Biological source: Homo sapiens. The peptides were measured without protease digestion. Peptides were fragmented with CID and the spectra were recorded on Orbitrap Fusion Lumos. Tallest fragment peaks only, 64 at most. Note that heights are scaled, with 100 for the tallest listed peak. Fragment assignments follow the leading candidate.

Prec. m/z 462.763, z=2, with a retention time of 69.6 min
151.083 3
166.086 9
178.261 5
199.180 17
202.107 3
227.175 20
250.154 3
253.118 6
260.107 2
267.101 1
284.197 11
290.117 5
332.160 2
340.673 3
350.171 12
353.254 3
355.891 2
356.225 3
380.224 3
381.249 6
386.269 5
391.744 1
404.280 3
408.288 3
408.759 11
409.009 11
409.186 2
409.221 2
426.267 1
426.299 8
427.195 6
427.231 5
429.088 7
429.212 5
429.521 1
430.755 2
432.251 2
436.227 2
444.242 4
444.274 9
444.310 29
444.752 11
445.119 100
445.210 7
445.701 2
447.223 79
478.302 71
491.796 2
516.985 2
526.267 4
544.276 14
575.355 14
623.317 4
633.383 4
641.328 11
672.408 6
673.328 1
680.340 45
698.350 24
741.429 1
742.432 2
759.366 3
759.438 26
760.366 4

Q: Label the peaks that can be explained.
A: y1 +F 166.086, y2 +S 253.118, y3 +P 350.171, y4 +P 447.223, y5 +P 544.276, y6 +P 641.328, y7 +G 698.350, b2 +IL 227.175, b3 +G 284.197, b4 +P 381.249, b5 +P 478.302, b6 +P 575.355, b7 +P 672.408, b8 +S 759.438, y3-H2O 332.160, y4-H2O 429.212, y5-H2O 526.267, y6-H2O 623.317, y7-H2O 680.340, b8-H2O 741.429, a2 199.180, a4 353.254

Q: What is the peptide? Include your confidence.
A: ILGPPPPSF
Chance of being right: 99%

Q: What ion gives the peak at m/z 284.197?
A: For m/z 284.197, the assignment is b3: the first 3 residues (ILG), charge 1+.

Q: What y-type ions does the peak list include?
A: y1, y2, y3, y4, y5, y6 and y7.

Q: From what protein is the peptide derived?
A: Matrin-3 (MATR3, P43243), residues 355 to 363.